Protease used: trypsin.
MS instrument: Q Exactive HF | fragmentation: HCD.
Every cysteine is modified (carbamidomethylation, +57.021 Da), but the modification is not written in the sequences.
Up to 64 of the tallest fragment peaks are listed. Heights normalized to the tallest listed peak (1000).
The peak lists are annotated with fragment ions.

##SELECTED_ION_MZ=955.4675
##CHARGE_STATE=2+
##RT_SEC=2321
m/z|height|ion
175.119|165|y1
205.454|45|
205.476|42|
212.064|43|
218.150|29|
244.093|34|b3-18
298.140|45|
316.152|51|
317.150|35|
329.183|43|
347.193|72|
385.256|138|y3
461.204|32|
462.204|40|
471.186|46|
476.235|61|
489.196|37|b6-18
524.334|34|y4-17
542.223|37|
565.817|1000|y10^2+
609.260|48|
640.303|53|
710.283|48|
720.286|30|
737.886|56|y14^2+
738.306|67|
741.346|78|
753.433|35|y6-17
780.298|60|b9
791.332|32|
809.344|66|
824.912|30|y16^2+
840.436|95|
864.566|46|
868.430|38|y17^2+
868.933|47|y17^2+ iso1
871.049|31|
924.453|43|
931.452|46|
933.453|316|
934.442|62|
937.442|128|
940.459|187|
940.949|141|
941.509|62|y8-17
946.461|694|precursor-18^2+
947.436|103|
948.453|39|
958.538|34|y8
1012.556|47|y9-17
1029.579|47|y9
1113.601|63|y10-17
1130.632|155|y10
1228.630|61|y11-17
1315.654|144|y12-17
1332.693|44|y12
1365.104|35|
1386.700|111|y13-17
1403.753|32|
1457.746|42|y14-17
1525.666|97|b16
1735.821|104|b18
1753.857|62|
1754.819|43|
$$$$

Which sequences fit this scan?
{"SSSSSAASDTATSTQRPLR": "99%"}

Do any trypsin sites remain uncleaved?
No missed sites.

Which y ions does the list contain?
y1, y3, y8, y9, y10, y12, y14, y16 and y17.